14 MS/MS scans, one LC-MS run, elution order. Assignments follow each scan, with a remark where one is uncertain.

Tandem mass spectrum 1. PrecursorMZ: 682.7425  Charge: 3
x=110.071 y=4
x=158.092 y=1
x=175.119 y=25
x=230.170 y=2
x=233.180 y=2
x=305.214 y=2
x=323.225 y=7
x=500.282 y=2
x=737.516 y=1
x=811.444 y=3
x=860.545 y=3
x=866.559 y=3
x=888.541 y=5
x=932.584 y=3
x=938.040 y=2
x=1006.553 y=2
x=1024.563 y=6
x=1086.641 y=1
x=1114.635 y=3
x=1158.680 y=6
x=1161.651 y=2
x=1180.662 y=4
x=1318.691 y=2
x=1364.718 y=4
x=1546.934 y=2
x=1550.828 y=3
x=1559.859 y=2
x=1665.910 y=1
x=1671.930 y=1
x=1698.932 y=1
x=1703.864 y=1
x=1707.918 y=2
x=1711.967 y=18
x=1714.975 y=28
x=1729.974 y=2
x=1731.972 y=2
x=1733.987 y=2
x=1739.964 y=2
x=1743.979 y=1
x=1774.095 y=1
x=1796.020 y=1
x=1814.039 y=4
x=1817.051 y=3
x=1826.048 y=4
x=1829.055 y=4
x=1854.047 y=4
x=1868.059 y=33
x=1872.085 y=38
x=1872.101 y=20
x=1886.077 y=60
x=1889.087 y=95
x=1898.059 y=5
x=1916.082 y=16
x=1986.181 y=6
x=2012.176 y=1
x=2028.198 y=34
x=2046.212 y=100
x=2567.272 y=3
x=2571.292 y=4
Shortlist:
  [+304.2071]-K[+304.2071]EPEK[+304.2071]PIDR, carrying a sodium ion in place of a proton (+21.982 Da) at an undetermined site [toss-up]
What each peak is: y1-NH3 158.092; y1 175.119; whole tag 305.214; y4 500.282; b1 737.516; a2 860.545; b2 888.541; y5 932.584; a4 1086.641; b4 1114.635; y7 1158.680; b5 1546.934; b8 1872.101; prec 2046.212

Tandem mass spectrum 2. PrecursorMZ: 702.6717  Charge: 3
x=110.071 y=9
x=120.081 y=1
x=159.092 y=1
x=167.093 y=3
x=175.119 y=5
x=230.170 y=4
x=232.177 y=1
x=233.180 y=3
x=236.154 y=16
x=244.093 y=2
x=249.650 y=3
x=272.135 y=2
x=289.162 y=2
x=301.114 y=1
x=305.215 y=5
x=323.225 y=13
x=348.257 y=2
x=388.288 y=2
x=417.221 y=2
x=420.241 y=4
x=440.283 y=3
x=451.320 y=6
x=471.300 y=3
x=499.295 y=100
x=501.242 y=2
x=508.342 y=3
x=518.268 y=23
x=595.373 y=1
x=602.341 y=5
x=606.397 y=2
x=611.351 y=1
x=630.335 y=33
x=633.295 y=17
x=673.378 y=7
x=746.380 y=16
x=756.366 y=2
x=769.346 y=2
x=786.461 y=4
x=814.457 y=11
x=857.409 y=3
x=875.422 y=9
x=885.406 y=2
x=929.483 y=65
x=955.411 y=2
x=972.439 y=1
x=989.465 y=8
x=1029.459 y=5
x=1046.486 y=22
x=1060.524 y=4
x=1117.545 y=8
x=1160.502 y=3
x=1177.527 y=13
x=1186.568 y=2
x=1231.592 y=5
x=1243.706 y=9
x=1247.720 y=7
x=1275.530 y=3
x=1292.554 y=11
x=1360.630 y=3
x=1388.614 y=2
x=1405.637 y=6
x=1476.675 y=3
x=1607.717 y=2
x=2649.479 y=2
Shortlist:
  [+304.2071]-H[+57.0215]MALDMGNEIDTQNR [very likely]
Error: -1.0 ppm
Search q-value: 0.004
Residues whose order the peaks leave open: none
What each peak is: H immonium 110.071; y1 175.119; internal NE 244.093; y2-NH3 272.135; y2 289.162; internal GNE 301.114; whole tag 305.215; y3 417.221; a1 471.300; b1 499.295; y4-NH3 501.242; y4 518.268; a2 602.341; b2 630.335; y5 633.295; a3 673.378; y6 746.380; a4 786.461; b4 814.457; y7-H2O 857.409; y7 875.422; b5 929.483; y8-NH3 972.439; y8 989.465; y9-NH3 1029.459; y9 1046.486; b6 1060.524; b7 1117.545; y10-NH3 1160.502; y10 1177.527; b8 1231.592; y11-NH3 1275.530; y11 1292.554; b9 1360.630; y12-NH3 1388.614; y12 1405.637; y13 1476.675; y14 1607.717

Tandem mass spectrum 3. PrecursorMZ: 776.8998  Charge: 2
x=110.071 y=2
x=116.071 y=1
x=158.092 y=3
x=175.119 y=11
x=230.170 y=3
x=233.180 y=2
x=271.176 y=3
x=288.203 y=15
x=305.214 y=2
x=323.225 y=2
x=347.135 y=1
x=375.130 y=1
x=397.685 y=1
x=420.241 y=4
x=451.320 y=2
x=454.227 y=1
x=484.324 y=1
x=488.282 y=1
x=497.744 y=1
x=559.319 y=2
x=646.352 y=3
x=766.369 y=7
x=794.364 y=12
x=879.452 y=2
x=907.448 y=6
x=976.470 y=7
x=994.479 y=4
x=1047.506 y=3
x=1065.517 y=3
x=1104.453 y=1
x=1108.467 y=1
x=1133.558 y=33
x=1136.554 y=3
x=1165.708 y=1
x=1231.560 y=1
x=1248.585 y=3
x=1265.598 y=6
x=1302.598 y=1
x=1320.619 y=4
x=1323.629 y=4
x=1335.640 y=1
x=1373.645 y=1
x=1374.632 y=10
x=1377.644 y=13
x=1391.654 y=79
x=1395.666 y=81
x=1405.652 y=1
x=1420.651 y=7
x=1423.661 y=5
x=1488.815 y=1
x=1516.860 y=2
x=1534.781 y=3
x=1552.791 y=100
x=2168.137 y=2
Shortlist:
  [+304.2071]-DGN[-17.0265]GYISAAELR [likely]
What each peak is: y1-NH3 158.092; y1 175.119; y2-NH3 271.176; y2 288.203; whole tag 305.214; internal GN[-17.0265]GY 375.130; b1 420.241; y4 488.282; y5 559.319; y6 646.352; a5 766.369; b5 794.364; a6 879.452; b6 907.448; b7-H2O 976.470; b7 994.479; b8-H2O 1047.506; b8 1065.517; y11 1133.558; b9 1136.554; b10 1265.598; prec 1552.791

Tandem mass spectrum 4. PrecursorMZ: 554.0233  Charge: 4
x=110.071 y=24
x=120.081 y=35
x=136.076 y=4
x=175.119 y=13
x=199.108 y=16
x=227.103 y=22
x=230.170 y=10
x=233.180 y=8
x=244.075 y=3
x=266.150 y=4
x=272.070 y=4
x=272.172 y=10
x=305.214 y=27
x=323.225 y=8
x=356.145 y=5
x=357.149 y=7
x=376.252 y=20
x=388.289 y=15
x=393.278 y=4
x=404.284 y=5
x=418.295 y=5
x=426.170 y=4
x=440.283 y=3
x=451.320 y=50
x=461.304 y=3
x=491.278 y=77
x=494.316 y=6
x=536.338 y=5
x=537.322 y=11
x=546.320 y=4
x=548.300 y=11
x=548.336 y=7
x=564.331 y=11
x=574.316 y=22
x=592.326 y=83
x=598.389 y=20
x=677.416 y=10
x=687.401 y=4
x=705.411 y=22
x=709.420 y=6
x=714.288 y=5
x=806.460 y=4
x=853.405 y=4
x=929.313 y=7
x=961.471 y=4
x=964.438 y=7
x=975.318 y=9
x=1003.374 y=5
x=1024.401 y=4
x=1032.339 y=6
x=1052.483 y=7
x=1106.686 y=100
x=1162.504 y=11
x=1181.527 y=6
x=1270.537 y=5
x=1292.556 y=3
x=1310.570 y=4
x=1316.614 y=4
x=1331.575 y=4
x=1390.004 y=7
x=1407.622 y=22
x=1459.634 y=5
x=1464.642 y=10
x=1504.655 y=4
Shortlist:
  [+304.2071]-ADTLTPEEC[+57.0215]QQFK[+304.2071] + a calcium ion in place of two protons (+37.947 Da) (site open) [very likely]
What each peak is: F immonium 120.081; internal TP 199.108; internal PE 227.103; whole tag 305.214; b1 376.252; y1 451.320; b2 491.278; a3 564.331; b3-H2O 574.316; b3 592.326; y2 598.389; a4 677.416; b4-H2O 687.401; b4 705.411; y3-NH3 709.420; b5 806.460; y6 1181.527; y7-H2O 1292.556; y7 1310.570; y8 1407.622

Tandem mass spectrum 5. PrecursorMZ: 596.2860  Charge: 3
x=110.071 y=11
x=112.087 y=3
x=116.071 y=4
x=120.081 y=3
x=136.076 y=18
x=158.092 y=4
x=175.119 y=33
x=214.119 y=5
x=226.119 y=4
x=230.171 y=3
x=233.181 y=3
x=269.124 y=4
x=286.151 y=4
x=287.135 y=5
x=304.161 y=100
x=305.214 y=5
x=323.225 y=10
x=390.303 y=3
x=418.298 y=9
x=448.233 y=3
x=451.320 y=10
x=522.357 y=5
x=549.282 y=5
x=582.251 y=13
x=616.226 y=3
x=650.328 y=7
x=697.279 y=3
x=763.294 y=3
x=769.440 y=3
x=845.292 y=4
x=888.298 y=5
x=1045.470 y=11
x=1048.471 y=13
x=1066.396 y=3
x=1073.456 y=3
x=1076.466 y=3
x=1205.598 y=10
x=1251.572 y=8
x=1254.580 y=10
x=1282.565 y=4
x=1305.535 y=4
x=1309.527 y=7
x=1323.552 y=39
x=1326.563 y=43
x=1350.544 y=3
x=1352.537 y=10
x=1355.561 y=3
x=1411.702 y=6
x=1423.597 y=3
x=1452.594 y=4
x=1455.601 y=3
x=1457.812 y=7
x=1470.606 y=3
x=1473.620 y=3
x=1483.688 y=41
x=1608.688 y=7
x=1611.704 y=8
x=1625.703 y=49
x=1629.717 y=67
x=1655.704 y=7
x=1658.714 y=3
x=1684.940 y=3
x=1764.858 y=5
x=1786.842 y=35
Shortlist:
  [+304.2071]-IYTSIGEDYDER + a sodium ion in place of a proton (+21.982 Da) (site open) [very likely]
What each peak is: R-NH3 immonium 112.087; Y immonium 136.076; y1-NH3 158.092; y1 175.119; y2-H2O 286.151; y2-NH3 287.135; y2 304.161; whole tag 305.214; a1 390.303; b1 418.298; y4 582.251; y5 697.279; b4 769.440; y7-NH3 888.298; b8 1205.598; b10 1483.688; prec 1786.842

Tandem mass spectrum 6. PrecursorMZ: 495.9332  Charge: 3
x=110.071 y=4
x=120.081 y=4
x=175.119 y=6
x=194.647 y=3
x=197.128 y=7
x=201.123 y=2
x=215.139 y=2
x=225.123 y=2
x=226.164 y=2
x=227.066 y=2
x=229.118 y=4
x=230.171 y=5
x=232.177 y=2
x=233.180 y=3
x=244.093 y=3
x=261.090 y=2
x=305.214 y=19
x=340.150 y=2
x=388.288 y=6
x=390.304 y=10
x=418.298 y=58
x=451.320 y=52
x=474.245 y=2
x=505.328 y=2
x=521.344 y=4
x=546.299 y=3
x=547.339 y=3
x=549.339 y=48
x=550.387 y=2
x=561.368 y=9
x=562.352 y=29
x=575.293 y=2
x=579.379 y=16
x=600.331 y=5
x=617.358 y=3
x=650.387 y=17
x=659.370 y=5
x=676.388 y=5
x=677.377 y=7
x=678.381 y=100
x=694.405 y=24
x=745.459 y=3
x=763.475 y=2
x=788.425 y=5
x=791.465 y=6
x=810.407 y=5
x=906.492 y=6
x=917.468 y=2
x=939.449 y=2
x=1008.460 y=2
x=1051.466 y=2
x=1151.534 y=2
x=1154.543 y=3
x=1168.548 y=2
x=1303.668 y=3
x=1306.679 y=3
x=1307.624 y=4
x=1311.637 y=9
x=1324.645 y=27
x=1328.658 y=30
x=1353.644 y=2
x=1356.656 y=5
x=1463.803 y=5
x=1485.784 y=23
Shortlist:
  [+304.2071]-LEELELSGNR with a sodium ion in place of a proton (+21.982 Da); the site is not settled [toss-up]
What each peak is: y1 175.119; whole tag 305.214; a1 390.304; b1 418.298; y5 546.299; b2 547.339; b3 676.388; y7 810.407; y8 939.449; y9-NH3 1051.466; prec 1485.784

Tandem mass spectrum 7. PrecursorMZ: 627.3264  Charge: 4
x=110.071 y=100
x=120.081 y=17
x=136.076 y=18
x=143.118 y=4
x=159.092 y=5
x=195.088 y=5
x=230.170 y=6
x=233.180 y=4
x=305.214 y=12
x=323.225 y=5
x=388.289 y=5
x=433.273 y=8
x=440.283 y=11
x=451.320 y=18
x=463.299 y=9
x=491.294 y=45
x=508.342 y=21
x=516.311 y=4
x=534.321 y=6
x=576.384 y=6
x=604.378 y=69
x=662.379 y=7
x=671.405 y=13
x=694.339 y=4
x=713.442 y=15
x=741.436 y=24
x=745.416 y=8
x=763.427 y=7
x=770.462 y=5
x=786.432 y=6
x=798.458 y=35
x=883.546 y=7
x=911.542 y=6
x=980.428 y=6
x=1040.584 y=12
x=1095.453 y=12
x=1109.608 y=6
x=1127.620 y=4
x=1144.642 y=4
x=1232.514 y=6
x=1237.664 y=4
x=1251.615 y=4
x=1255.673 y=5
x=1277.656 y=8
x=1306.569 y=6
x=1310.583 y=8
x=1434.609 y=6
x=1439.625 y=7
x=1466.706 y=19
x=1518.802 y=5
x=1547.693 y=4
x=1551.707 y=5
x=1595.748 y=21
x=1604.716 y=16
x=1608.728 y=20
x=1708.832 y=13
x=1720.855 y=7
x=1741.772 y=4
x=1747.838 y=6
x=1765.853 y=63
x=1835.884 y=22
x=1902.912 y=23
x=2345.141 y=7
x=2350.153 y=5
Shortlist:
  [+304.2071]-WLHGLESQIQSDDYGK[+304.2071] with a sodium ion in place of a proton (+21.982 Da); the site is not settled [very likely]
What each peak is: H immonium 110.071; Y immonium 136.076; W immonium 159.092; internal HG 195.088; whole tag 305.214; y1 451.320; a1 463.299; b1 491.294; y2 508.342; a2 576.384; b2 604.378; y3 671.405; a3 713.442; b3 741.436; a4 770.462; y4 786.432; b4 798.458; a5 883.546; b5 911.542; b6 1040.584; b7-H2O 1109.608; b7 1127.620; b8-H2O 1237.664; y8 1251.615; b8 1255.673; y10 1466.706; y11 1595.748; y12 1708.832; b12 1720.855; y13-H2O 1747.838; y13 1765.853; b13 1835.884; y14 1902.912

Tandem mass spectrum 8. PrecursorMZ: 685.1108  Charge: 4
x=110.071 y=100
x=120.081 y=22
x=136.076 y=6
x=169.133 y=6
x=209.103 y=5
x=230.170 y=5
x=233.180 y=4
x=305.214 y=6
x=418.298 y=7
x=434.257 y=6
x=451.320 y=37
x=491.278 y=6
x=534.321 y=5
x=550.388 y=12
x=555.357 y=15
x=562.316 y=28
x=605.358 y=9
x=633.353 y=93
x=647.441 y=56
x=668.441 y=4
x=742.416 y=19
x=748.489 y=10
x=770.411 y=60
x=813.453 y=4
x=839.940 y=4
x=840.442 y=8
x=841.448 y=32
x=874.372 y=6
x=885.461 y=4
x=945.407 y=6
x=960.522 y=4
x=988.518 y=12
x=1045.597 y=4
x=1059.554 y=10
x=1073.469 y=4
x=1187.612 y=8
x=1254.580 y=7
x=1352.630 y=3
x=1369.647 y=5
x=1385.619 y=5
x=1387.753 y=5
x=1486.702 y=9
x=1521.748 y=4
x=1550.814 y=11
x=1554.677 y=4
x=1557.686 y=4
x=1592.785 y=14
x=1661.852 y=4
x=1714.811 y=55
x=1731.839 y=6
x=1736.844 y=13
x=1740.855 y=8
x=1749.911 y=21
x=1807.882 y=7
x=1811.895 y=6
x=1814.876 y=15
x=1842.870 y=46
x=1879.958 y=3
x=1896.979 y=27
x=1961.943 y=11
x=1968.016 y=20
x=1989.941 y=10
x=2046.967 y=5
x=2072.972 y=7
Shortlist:
  [+304.2071]-EGAAHAFAQYNLDQFTPVK[+304.2071] + a sodium ion in place of a proton (+21.982 Da) (site open) [very likely]
What each peak is: H immonium 110.071; F immonium 120.081; Y immonium 136.076; internal AH 209.103; whole tag 305.214; b1 434.257; y1 451.320; b2 491.278; a3 534.321; y2 550.388; b3 562.316; a4 605.358; b4 633.353; y3 647.441; a5 742.416; y4 748.489; b5 770.411; a6 813.453; y11++ 839.940; y11++ iso1 840.442; b6 841.448; a7 960.522; b7 988.518; b8 1059.554; b9 1187.612; y9 1387.753; y10 1550.814; y11-NH3 1661.852; b13 1714.811; y12 1749.911; a14 1814.876; b14 1842.870; y13-NH3 1879.958; y13 1896.979; a15 1961.943; y14 1968.016; b15 1989.941; b16-H2O 2072.972

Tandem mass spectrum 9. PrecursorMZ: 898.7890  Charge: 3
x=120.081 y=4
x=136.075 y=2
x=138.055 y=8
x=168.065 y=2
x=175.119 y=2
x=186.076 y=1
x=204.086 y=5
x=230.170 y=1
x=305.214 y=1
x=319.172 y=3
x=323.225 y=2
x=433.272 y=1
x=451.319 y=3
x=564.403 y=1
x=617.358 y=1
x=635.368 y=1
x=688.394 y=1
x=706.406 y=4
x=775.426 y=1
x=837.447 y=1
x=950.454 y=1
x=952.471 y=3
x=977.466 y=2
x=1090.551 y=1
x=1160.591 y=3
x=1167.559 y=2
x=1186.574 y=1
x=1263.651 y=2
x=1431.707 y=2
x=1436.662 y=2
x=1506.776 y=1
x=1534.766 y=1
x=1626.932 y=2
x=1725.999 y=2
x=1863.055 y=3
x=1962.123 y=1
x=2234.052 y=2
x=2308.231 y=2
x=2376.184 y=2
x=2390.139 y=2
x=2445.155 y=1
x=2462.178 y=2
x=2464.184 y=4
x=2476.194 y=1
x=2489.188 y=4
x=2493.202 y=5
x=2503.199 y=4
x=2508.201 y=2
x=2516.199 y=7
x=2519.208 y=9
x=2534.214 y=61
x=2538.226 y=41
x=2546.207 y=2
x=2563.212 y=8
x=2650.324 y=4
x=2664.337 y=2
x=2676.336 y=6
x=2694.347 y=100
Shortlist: no peptide assigned

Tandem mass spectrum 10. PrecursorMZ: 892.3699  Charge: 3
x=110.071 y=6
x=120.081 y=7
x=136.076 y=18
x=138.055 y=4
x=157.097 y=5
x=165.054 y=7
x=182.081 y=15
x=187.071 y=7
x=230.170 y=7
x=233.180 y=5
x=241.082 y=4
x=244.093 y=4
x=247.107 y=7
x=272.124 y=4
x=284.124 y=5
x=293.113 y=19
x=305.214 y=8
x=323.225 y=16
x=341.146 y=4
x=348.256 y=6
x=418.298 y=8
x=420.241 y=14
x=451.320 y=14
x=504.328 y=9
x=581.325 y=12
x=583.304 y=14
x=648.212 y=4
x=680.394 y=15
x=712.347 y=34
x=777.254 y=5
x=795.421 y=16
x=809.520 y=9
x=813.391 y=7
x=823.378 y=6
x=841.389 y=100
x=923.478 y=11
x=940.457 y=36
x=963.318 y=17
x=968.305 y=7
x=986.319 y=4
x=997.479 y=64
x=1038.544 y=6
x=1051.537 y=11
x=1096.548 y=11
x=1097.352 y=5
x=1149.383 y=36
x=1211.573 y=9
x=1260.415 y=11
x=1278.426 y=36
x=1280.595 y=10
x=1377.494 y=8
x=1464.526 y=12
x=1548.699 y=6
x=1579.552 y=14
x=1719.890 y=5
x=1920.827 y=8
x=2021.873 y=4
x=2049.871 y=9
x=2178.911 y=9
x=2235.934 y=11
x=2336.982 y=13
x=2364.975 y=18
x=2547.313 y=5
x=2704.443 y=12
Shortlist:
  [+304.2071]-DYEEVGVDSVEGEGEEEGEEY + a sodium ion in place of a proton (+21.982 Da) (site open) [very likely]
What each peak is: Y immonium 136.076; internal VG 157.097; y1 182.081; internal EG 187.071; internal GEG 244.093; internal GVD 272.124; y2-H2O 293.113; whole tag 305.214; b1 420.241; b2 583.304; b3 712.347; a4 813.391; b4-H2O 823.378; b4 841.389; b5 940.457; y8 963.318; b6 997.479; b7 1096.548; y10 1149.383; b8 1211.573; y11-H2O 1260.415; y11 1278.426; b9-H2O 1280.595; y12 1377.494; y13 1464.526; y14 1579.552; b15 1920.827; a16 2021.873; b16 2049.871; b17 2178.911; b18 2235.934; a19 2336.982; b19 2364.975

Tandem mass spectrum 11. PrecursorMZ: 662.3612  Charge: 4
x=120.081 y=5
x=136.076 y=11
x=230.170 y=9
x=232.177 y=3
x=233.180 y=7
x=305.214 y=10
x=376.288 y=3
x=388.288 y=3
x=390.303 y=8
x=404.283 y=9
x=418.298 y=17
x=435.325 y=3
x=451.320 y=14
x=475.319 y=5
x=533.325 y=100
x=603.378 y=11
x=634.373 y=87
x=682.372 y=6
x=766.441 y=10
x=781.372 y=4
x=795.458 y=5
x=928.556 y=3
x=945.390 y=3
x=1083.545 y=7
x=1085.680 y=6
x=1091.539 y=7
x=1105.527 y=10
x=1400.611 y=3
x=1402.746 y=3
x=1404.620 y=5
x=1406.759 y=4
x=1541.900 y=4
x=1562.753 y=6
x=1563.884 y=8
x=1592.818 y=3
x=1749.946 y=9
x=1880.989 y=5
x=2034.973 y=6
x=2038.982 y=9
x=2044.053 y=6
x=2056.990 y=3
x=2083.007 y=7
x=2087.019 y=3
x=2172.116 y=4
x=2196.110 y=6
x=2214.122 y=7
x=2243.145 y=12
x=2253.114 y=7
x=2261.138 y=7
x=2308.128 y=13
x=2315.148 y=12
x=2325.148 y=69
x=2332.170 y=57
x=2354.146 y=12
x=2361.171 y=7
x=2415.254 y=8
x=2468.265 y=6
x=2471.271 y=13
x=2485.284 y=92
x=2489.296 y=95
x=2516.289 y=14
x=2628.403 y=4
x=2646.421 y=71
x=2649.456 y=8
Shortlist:
  [+304.2071]-VAQYMADVLEDSK[+304.2071]DK[+304.2071] + a sodium ion in place of a proton (+21.982 Da) (site open) [toss-up]
What each peak is: Y immonium 136.076; whole tag 305.214; a1 376.288; b1 404.283; y1 451.320; b2 475.319; b3 603.378; b4 766.441; y4 1085.680; b7 1105.527; y8 1541.900; y10 1749.946; y11 1880.989; y12 2044.053; y13 2172.116; b14 2196.110; y14 2243.145; prec 2646.421

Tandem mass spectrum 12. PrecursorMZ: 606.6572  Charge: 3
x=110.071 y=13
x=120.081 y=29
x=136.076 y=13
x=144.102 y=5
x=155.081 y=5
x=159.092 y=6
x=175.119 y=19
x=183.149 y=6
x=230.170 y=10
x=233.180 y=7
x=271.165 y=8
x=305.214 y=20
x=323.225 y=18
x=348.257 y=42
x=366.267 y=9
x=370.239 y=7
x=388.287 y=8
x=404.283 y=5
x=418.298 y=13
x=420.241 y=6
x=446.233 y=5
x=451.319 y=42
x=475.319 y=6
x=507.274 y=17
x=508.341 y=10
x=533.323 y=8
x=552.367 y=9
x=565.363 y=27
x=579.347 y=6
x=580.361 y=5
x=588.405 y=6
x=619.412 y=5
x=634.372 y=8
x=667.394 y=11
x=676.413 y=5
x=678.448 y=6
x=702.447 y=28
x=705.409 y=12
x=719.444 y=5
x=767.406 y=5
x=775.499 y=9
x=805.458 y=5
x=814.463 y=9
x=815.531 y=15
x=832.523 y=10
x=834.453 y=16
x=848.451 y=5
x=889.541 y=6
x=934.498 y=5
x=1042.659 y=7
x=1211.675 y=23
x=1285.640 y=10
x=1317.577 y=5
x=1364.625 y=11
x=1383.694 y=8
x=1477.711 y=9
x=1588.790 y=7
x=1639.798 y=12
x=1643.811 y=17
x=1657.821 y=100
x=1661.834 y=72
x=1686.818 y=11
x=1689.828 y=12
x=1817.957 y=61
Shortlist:
  [+304.2071]-VESLEEEIQFLR plus a sodium ion in place of a proton (+21.982 Da), site not determined [toss-up]
What each peak is: F immonium 120.081; y1 175.119; whole tag 305.214; b1 404.283; b2 533.323; y5 676.413; y6 805.458; y7 934.498; y10 1285.640; b9 1383.694; prec 1817.957

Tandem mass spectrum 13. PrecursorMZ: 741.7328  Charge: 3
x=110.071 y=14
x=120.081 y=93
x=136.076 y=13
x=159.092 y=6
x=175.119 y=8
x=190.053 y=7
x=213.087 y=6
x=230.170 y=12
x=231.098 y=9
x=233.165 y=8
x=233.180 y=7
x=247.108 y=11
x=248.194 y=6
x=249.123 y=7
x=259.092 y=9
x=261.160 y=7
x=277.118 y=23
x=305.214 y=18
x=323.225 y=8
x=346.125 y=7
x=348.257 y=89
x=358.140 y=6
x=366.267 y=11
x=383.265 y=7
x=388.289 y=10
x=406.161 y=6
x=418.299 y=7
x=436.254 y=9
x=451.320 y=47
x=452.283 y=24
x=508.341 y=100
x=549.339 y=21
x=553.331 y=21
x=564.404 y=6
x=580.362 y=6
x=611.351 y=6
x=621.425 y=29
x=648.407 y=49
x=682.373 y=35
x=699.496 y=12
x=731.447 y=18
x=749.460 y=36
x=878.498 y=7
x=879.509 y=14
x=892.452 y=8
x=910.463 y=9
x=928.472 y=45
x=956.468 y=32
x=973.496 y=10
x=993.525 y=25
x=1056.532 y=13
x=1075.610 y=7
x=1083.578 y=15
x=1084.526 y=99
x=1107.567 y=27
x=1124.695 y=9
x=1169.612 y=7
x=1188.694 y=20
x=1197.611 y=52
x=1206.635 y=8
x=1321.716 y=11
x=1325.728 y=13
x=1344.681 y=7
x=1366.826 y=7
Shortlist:
  [+304.2071]-FTEE[-18.0106]YQLFEELGK[+304.2071] [very likely]
Error: +0.4 ppm
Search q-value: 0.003
Residues whose order the peaks leave open: E4-Y5
What each peak is: F immonium 120.081; Y immonium 136.076; internal TE-H2O 213.087; internal TE 231.098; internal LF-CO 233.165; internal FE-CO 249.123; internal EE 259.092; internal LF 261.160; internal FE 277.118; whole tag 305.214; internal FEE 406.161; y1 451.320; b1 452.283; y2 508.341; b2 553.331; y3 621.425; b3 682.373; y5 879.509; a5 928.472; b5 956.468; a6 1056.532; b6 1084.526; a7 1169.612; b7 1197.611; b8 1344.681

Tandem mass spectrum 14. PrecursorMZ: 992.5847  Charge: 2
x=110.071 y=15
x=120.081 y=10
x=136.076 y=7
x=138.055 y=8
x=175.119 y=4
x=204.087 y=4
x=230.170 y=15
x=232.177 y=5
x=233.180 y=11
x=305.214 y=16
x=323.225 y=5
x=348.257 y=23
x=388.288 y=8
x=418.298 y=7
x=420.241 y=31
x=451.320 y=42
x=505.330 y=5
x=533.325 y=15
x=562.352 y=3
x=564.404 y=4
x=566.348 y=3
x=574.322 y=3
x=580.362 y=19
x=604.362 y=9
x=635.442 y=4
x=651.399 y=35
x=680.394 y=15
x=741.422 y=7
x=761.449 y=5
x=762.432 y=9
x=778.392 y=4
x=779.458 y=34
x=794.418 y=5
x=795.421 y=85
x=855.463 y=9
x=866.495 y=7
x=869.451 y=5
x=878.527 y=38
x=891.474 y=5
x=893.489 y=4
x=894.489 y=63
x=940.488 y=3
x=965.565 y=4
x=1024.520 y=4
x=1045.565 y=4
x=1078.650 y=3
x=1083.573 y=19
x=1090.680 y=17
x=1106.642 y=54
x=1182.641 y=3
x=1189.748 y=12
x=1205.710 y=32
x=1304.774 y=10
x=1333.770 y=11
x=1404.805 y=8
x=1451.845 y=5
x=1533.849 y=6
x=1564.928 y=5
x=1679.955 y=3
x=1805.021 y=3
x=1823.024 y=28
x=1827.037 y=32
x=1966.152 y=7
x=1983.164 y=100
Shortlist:
  [+304.2071]-DLFDVVIVQAEK[+304.2071] [near certain]
Error: +0.5 ppm
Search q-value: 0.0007
Residues whose order the peaks leave open: V6-I7
What each peak is: F immonium 120.081; whole tag 305.214; b1 420.241; y1 451.320; a2 505.330; b2 533.325; y2-H2O 562.352; y2 580.362; y3 651.399; b3 680.394; y4-H2O 761.449; y4-NH3 762.432; y4 779.458; b4 795.421; a5 866.495; y5 878.527; b5 894.489; a7 1078.650; y7 1090.680; b7 1106.642; y8 1189.748; b8 1205.710; y9 1304.774; b9 1333.770; b10 1404.805; y10 1451.845; b11 1533.849; y11 1564.928

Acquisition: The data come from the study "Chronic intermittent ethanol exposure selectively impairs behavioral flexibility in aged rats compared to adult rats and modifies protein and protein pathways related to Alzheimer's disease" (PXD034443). Sample source (organism): Rattus norvegicus. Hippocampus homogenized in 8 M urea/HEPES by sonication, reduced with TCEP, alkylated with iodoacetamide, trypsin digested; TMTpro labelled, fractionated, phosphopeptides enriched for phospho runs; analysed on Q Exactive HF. Recorded for this sample: material: hippocampus; time: aged (70 weeks old at start); tmt mix: ethanol gavage and water gavage rats; fraction: 17. Protein digestion was performed with trypsin. Measurements were performed with Q Exactive HF as the instrument.